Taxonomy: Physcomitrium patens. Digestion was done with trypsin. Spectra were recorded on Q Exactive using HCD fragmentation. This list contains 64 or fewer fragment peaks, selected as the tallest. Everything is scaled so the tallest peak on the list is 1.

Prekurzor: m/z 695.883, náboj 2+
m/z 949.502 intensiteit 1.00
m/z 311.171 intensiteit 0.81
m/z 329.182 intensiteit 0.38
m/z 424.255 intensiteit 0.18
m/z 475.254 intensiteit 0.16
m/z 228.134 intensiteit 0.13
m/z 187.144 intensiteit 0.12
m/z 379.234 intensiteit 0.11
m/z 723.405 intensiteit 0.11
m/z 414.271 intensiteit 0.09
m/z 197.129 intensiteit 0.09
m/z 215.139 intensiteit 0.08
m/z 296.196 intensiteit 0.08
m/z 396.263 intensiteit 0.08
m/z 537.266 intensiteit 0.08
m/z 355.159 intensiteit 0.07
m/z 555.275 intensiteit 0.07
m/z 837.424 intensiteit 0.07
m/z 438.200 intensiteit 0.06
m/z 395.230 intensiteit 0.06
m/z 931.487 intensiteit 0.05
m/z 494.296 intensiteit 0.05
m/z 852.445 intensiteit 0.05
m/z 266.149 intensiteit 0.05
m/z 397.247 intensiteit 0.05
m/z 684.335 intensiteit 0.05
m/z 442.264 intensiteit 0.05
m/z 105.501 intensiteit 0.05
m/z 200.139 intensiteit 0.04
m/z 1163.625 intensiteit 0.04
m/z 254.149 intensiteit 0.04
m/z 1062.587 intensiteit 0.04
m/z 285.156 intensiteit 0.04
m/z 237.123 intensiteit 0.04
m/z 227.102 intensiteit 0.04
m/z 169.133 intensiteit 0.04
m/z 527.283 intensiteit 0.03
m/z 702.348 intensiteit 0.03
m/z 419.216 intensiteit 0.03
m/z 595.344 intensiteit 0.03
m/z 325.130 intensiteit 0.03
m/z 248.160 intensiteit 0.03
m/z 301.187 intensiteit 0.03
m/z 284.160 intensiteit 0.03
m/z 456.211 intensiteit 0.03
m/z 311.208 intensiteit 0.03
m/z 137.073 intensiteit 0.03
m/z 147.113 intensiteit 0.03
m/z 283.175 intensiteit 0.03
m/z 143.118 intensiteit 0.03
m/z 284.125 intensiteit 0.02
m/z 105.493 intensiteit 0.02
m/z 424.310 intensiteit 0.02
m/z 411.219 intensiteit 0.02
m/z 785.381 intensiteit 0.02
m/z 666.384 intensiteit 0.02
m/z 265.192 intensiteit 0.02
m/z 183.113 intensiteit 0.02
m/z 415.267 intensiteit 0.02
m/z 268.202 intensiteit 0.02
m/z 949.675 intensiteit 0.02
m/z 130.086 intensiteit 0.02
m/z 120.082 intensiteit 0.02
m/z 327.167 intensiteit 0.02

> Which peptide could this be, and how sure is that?
GGITIPEGATVFTK
Assignment confidence: 99%

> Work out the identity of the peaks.
120.082 → F immonium
130.086 → y1-NH3+
147.113 → y1+
187.144 → IT-CO internal
197.129 → IT-H2O internal
200.139 → a3+
215.139 → IT internal
227.102 → PE internal
228.134 → b3+
248.160 → y2+
284.125 → PEG internal
301.187 → a4+
311.171 → b4-H2O+
329.182 → b4+
355.159 → PEGA internal
395.230 → y3+
414.271 → a5+
424.255 → b5-H2O+
442.264 → b5+
456.211 → PEGAT internal
475.254 → y9++
494.296 → y4+
555.275 → PEGATV internal
595.344 → y5+
666.384 → y6+
723.405 → y7+
852.445 → y8+
931.487 → y9-H2O+
949.502 → y9+
1062.587 → y10+
1163.625 → y11+

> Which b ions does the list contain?
b3, b4 and b5.

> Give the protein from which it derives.
Germin-like protein (LOC112275806, A0A7I3ZHZ8), residues 60 to 73 (other genes whose proteins hold it: 1).

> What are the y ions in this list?
y1, y2, y3, y4, y5, y6, y7, y8, y9, y10 and y11.

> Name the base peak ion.
Ion: y9+. m/z: 949.502. Corresponds to the last 9 residues (PEGATVFTK), charge 1+.